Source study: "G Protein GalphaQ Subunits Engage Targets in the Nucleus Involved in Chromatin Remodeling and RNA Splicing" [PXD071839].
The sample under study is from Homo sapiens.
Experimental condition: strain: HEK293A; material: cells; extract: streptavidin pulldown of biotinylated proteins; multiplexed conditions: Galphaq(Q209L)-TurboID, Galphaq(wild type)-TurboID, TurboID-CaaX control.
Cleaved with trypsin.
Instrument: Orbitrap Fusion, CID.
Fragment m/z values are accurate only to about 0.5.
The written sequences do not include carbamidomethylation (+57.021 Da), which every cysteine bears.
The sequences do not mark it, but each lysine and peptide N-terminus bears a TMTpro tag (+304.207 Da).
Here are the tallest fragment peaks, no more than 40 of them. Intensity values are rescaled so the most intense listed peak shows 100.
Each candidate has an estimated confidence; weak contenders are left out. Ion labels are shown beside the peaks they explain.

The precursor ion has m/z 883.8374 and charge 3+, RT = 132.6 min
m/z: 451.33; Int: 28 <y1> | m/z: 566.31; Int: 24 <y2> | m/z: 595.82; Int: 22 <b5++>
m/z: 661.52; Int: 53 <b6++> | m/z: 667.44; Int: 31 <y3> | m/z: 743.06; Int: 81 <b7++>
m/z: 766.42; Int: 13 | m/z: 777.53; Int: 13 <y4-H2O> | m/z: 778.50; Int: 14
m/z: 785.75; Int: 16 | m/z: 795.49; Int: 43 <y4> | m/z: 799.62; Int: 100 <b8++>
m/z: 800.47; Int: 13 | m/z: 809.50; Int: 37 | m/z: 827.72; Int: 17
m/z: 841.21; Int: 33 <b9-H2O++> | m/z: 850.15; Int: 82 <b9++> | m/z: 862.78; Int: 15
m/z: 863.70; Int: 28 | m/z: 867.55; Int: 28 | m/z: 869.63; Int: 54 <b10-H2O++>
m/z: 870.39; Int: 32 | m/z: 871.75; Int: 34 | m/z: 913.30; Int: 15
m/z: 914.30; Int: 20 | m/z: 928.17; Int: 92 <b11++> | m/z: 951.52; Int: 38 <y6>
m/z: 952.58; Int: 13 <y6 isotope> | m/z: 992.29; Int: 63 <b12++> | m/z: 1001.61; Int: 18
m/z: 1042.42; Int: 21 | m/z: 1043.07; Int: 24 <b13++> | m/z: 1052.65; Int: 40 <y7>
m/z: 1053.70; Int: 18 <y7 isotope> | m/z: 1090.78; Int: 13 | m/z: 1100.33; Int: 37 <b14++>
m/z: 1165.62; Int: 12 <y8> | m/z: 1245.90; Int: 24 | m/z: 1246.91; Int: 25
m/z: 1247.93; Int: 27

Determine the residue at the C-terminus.
Lysine, i.e. K.

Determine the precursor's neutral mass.
The calculation (m/z − 1.00728) × 3 returns 2648.490 Da.

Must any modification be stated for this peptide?
No, none.

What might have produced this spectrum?
EKNPLMYLTGVQTDK
Est. probability: 99%

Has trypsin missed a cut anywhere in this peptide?
Missed cleavages: 1; C-terminal to K2.